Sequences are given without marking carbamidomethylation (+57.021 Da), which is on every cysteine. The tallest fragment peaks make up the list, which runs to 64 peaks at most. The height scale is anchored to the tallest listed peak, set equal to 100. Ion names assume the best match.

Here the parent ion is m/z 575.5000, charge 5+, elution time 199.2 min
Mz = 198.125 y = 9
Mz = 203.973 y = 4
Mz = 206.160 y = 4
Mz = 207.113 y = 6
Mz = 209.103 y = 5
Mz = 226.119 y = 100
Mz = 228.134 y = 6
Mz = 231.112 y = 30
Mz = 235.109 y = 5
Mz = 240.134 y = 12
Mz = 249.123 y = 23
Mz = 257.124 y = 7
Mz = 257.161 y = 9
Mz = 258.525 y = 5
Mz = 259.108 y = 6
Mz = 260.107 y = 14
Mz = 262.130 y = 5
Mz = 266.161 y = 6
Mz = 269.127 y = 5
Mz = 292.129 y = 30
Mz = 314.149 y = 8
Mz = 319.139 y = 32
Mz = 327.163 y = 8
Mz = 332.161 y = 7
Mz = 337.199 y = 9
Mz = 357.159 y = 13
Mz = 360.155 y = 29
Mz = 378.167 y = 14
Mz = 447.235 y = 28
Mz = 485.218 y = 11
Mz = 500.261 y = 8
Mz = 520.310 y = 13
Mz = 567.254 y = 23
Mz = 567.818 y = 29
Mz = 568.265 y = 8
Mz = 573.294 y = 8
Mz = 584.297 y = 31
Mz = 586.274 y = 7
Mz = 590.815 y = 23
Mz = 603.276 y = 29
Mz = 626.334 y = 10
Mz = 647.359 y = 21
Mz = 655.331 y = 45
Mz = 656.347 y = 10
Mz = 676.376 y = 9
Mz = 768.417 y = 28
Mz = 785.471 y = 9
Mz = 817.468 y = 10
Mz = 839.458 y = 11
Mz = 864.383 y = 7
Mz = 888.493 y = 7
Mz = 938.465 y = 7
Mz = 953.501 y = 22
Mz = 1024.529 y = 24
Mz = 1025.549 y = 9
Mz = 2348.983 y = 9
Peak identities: 198.125 = int(PQ-CO), 207.113 = int(AY-CO), 209.103 = int(AH), 226.119 = int(PQ), 228.134 = int(VAG), 235.109 = int(AY), 249.123 = a2, 257.124 = int(ANA), 257.161 = int(QK), 259.108 = b2-H2O, 260.107 = int(QM), 266.161 = int(HK), 292.129 = int(YQ), 319.139 = y2, 337.199 = int(AHK), 357.159 = int(PQM), 360.155 = b3-H2O, 378.167 = b3, 447.235 = y3, 485.218 = int(PQMQ), 500.261 = int(AHKY), 584.297 = y4, 590.815 = y11²⁺, 603.276 = b5, 626.334 = y12²⁺, 647.359 = y18³⁺, 655.331 = y5, 768.417 = y6, 839.458 = y7, 953.501 = y8, 1024.529 = y9
First choice: EFTPQMQAAYQKVVAGVANALAHKYH selected as M+1
ID confidence: strong, 90%
PTMs: none | Elemental formula: C130H198N36O36S | Monoisotopic mass: 2871.4490 Da

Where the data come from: Source species: Homo sapiens. Recorded for this sample: material: colon mucosa biopsy (sigmoid); clinical group: ulcerative colitis (non-inflamed tissue); method: nanoLC C18, Q Exactive Plus, positive DDA, label-free. Fragmentation technique: HCD.